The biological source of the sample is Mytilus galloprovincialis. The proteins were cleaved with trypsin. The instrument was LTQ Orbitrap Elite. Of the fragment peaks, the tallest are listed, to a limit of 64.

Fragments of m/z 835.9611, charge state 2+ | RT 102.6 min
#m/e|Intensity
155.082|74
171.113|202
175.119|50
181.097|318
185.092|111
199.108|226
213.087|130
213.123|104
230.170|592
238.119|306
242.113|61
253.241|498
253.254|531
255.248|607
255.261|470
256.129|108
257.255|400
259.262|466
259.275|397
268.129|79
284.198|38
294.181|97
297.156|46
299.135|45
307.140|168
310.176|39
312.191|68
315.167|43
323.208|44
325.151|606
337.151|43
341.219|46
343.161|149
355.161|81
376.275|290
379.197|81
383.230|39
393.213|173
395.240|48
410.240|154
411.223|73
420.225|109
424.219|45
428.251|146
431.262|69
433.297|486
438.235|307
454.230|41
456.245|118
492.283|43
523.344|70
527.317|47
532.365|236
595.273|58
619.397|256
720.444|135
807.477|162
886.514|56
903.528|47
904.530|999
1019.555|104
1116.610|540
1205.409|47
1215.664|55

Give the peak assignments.
376.28 is y1, 433.30 is y2, 532.37 is y3, 619.40 is y4, 720.44 is y5, 807.48 is y6, 904.53 is y7, 1019.56 is y8, 1116.61 is y9, 242.11 is b3, 343.16 is b4, 456.25 is b5, 886.51 is y7-H2O, 325.15 is b4-H2O, 438.24 is b5-H2O, 315.17 is a4, 428.25 is a5, 238.12 is internal GPT-H2O, 256.13 is internal GPT, 294.18 is internal PTL-H2O, 312.19 is internal PTL, 230.17 is tag ion

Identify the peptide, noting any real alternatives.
{"SGPTLVPDPSTSVGK[TMT6plex]": "99%"}

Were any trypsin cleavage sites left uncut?
It has none.